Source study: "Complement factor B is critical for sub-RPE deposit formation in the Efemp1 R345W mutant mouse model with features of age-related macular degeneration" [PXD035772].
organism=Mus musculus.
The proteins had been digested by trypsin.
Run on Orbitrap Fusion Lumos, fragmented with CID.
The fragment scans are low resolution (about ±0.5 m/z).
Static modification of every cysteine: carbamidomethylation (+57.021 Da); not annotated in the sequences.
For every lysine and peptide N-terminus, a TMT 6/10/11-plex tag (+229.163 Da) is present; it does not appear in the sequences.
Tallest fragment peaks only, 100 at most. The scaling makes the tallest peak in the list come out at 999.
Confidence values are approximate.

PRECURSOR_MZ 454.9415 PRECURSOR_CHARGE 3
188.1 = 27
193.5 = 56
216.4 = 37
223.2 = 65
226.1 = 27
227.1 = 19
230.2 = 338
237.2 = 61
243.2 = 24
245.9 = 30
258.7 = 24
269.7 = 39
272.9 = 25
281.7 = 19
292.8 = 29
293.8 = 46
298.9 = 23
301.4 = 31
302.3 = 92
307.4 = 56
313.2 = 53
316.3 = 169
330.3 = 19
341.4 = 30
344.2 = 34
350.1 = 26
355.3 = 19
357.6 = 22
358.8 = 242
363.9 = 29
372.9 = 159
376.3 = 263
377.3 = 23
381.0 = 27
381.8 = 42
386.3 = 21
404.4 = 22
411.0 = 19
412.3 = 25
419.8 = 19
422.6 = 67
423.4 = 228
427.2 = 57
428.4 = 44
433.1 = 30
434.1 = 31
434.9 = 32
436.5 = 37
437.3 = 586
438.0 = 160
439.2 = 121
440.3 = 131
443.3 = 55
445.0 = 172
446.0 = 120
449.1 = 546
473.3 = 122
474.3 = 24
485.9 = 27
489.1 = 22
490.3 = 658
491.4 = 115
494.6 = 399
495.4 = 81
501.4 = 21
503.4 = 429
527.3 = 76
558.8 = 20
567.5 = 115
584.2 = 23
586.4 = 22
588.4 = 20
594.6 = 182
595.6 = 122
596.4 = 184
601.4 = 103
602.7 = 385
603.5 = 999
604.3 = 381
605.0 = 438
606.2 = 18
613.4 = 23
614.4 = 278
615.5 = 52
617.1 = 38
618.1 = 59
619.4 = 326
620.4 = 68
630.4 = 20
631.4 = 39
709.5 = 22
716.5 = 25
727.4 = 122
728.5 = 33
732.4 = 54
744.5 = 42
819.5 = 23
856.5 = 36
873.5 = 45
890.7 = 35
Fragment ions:
m/z 316.3: b_4++
m/z 372.9: b_5++
m/z 376.3: y_1
m/z 377.3: y_1 13C
m/z 386.3: b_1
m/z 437.3: b_6++
m/z 449.1: prec-H2O+++
m/z 473.3: b_2
m/z 474.3: b_2 13C
m/z 490.3: y_2
m/z 491.4: y_2 13C
m/z 494.6: b_7++
m/z 601.4: y_3-H2O
m/z 619.4: y_3
m/z 620.4: y_3 13C
m/z 631.4: b_4
m/z 732.4: y_4
m/z 744.5: b_5
m/z 819.5: y_5
m/z 890.7: y_6
Ranking: {"RSASLENK": "99%"}
Mods: only the fixed ones
Formula: C52[13C]8H105N15[15N]2O18
Theoretical neutral mass: 1361.8033 Da
Mass error: -0.4 ppm
Backbone bonds with an ion: 7 of 7
Protein: Tight junction protein 1 (Tjp1, P39447)
Position in protein: 1274-1281
Residues the ladder does not order: none